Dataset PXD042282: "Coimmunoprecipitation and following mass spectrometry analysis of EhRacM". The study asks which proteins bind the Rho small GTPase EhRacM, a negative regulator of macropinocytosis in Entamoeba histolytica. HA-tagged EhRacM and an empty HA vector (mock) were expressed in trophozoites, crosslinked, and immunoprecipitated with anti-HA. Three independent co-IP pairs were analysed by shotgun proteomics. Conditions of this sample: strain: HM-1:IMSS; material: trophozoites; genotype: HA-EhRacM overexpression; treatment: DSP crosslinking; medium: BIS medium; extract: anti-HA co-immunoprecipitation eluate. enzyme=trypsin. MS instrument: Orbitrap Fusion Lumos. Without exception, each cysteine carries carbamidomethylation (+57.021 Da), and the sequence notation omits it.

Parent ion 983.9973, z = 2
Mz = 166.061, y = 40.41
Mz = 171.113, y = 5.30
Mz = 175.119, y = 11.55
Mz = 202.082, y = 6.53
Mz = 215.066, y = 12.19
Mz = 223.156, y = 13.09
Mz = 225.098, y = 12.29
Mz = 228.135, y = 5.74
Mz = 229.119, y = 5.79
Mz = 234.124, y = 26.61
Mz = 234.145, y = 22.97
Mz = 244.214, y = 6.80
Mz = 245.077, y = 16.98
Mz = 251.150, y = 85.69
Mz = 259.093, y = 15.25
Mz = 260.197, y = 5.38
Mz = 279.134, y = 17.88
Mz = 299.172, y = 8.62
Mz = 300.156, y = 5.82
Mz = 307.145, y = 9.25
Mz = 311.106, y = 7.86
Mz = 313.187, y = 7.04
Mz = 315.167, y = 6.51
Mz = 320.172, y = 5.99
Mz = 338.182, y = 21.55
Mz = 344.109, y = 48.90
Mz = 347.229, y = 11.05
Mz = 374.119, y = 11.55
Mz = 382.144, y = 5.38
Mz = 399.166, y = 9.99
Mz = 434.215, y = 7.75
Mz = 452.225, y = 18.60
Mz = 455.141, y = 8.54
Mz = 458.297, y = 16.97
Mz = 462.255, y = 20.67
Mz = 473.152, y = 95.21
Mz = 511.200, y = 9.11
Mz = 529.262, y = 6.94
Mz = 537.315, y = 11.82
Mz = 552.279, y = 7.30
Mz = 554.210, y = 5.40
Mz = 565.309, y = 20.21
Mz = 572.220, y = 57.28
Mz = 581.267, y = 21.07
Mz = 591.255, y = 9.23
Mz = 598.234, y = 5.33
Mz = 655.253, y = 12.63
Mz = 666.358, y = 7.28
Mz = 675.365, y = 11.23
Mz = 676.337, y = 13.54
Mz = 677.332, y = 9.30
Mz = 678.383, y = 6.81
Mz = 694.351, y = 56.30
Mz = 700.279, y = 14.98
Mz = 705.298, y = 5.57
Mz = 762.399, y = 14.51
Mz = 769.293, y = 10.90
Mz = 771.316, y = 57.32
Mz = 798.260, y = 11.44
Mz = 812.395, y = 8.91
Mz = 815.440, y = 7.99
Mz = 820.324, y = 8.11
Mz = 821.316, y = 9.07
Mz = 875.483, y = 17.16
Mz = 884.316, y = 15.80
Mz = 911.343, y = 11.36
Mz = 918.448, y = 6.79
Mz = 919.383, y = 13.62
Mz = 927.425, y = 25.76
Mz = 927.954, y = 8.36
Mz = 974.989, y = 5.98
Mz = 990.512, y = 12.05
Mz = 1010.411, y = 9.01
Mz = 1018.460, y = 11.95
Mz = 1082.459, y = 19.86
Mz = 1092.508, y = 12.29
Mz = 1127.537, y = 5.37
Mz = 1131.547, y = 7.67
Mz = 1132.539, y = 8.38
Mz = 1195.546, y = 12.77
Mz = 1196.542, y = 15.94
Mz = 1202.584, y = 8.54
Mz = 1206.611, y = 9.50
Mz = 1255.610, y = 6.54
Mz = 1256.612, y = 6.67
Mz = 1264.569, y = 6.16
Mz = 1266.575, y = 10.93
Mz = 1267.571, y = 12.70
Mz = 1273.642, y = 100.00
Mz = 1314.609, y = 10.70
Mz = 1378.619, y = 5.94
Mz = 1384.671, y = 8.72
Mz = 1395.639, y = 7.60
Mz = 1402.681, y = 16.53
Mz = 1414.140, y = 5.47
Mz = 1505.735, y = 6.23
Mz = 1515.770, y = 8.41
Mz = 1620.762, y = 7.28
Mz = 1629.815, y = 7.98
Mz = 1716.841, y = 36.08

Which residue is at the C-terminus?
K (lysine).

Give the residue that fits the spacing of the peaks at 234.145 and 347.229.
It works out to 113.084, which fits leucine or isoleucine (L/I) (residue mass 113.084).

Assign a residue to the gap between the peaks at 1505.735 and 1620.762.
Observed 115.027, residue mass 115.027, matched to aspartate (D).

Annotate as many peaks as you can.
{"y2 +SK": 234.145, "y3 +I": 347.229, "y4 +D": 462.255, "y6 +NV": 675.365, "y7 +S": 762.399, "y8 +L": 875.483, "y9 +D": 990.512, "y11 +PW": 1273.642, "y12 +E": 1402.681, "y13 +L": 1515.770, "y14 +N": 1629.815, "y15 +S": 1716.841, "b2 +IH": 251.150, "b3 +S": 338.182, "b4 +N": 452.225, "b5 +L": 565.309, "b6 +E": 694.351, "b9 +PWD": 1092.508, "b13": 1505.735, "b14 +D": 1620.762, "y11-NH3": 1256.612, "y12-H2O": 1384.671, "y16-H2O++": 918.448, "b3-H2O": 320.172, "b4-H2O": 434.215, "b6-H2O": 676.337, "a2": 223.156, "a5": 537.315, "a6": 666.358, "parent-H2O++": 974.989, "internal SNL": 315.167, "internal PWD": 399.166}

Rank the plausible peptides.
IHSNLEPWDLSNVDISK
Probability: 99%
Looks chimeric with: M(+15.99)YAGEDDLVVAEVDCTANQETCNKYEVHGYPTLK (4+), giving y2 260.197, b2 311.106, b3 382.144, y4 458.297, y6 678.383, b7 798.260, y7 815.440, b8 911.343, b9 1010.411, y10 1206.611